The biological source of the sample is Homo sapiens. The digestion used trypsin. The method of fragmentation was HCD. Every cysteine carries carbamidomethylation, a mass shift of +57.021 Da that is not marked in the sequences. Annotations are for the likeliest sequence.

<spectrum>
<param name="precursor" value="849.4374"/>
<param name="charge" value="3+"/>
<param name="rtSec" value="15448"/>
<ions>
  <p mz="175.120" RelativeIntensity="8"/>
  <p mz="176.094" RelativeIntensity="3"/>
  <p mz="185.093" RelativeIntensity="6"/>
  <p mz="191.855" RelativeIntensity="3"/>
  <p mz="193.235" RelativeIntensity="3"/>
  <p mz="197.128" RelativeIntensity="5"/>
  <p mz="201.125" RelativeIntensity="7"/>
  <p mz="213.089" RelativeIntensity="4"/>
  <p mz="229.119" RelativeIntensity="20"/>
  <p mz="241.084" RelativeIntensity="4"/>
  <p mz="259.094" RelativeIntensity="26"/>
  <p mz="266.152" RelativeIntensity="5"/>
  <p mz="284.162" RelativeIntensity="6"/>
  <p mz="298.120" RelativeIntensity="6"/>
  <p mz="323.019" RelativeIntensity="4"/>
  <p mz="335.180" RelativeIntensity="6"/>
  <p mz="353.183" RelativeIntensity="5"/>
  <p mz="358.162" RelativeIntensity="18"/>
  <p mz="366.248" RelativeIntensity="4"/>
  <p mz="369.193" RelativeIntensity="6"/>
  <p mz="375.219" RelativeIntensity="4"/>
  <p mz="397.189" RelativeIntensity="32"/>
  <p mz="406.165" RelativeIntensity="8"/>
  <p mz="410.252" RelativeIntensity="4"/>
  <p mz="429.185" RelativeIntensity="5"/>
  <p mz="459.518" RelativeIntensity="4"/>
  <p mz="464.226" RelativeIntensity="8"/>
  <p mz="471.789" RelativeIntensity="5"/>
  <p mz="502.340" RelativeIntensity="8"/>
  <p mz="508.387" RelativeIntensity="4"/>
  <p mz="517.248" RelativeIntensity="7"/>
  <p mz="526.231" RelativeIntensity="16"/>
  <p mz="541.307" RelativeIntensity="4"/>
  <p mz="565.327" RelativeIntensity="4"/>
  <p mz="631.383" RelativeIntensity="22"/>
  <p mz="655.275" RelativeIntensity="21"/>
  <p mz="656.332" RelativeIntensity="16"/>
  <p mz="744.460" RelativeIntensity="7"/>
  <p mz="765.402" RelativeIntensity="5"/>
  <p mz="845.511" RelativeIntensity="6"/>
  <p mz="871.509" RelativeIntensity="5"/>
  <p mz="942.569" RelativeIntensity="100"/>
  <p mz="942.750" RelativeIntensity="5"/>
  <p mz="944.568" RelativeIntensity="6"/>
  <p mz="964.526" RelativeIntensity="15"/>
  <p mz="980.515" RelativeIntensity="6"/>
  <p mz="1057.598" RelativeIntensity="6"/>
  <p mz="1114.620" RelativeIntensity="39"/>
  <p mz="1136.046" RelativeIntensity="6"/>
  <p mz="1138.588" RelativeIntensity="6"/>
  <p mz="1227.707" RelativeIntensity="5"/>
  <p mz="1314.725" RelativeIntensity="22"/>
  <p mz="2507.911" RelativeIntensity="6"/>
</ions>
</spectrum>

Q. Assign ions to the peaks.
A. 175.120 y1, 502.340 y4, 631.383 y5, 744.460 y6, 845.511 y7, 942.569 y8, 471.789 y8(2+), 1057.598 y9, 1114.620 y10, 1227.707 y11, 1314.725 y12, 298.120 b2, 397.189 b3, 526.231 b4, 655.275 b5, 369.193 a3, 185.093 PS internal, 201.125 SL internal, 213.089 DP internal, 229.119 VE internal, 241.084 EE-18 internal, 259.094 EE internal, 266.152 PSV-18 internal, 284.162 PSV internal, 358.162 VEE internal, 406.165 EEF internal

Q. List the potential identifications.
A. (pyro)-QWVEEFFPSVSLGDPTLETLLR - confident

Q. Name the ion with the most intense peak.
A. m/z 942.569 corresponds to y8, i.e. the last 8 residues (PTLETLLR), charge 1+.

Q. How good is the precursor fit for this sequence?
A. Theoretical m/z = 849.4320, thus error = +6.4 ppm.

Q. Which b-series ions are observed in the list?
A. b2, b3, b4 and b5.